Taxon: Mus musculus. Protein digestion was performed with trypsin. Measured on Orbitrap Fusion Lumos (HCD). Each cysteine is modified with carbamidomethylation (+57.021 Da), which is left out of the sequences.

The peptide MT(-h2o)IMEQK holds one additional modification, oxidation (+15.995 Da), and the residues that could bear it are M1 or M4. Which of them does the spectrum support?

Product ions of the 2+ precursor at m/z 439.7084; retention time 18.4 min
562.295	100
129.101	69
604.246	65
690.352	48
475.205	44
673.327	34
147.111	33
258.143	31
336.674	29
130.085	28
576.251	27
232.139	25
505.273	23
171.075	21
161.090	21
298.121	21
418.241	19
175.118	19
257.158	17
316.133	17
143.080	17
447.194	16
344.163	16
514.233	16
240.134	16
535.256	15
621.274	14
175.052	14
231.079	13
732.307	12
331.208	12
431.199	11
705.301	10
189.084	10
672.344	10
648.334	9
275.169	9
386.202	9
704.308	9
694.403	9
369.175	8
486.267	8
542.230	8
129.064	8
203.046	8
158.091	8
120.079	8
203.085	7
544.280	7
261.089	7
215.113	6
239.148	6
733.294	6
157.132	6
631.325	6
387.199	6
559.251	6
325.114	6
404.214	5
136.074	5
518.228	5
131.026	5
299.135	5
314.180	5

M1 accounts for b2 at 231.079, b3 at 344.163 and y4 at 535.256, which M4 cannot do. Position of the modification: M1. Written out: M(ox)T(-h2o)IMEQK.

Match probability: 0.90
Annotation:
| m/z | ion |
|---|---|
| 129.101 | y1-18 |
| 130.085 | y1-17 |
| 147.111 | y1 |
| 203.085 | a2 |
| 231.079 | b2 |
| 257.158 | y2-18 |
| 258.143 | y2-17 |
| 275.169 | y2 |
| 344.163 | b3 |
| 386.202 | y3-18 |
| 404.214 | y3 |
| 431.199 | precursor-17^2 |
| 475.205 | b4 |
| 518.228 | y4-17 |
| 535.256 | y4 |
| 576.251 | a5 |
| 604.246 | b5 |
| 648.334 | y5 |
| 704.308 | a6 |
| 732.307 | b6 |